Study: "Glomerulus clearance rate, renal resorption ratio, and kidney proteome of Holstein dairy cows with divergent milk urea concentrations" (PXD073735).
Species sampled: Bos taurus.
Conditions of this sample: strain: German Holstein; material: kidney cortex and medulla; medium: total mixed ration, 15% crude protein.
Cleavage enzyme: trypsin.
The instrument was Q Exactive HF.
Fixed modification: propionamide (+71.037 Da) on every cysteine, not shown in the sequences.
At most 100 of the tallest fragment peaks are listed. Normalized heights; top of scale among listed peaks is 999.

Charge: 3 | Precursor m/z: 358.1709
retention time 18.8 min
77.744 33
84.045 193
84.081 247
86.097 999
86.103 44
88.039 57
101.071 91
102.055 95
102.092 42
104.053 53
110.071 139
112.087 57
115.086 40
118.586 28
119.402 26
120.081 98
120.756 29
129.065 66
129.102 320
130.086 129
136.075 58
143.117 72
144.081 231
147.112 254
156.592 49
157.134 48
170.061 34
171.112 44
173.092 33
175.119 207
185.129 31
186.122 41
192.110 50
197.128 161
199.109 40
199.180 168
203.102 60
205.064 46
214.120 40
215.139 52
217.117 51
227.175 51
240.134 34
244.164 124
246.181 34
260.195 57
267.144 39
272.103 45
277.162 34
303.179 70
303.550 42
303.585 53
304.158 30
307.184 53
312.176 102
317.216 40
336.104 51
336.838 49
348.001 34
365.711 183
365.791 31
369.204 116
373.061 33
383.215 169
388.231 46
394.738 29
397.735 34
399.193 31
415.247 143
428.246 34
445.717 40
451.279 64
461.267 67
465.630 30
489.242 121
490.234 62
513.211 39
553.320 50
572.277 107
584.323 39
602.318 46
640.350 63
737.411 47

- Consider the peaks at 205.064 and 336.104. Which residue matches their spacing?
  They sit 131.040 apart, and that matches methionine (M) (residue mass 131.040).

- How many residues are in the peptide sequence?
  Number of residues: 10.

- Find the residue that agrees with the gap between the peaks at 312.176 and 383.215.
  Gap: 71.039 | Match: alanine (A) | Residue mass: 71.037

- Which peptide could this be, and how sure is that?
  1. M[Oxidation]GMPSGLAHR [fairly high]

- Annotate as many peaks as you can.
  86.097 = Imm-L/I, 104.053 = Imm-M, 110.071 = Imm-H, 112.087 = Imm-R-NH3, 156.592 = y2++, 175.119 = y1+, 192.110 = y3++, 205.064 = b2+, 272.103 = b3-CH4SO+, 277.162 = y5++, 312.176 = y2+, 336.104 = b3+, 336.838 = prec-CH4SO+++, 369.204 = y7++, 383.215 = y3+, 513.211 = b6-CH4SO+, 553.320 = y5+, 640.350 = y6+, 737.411 = y7+

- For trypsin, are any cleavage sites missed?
  Zero missed sites.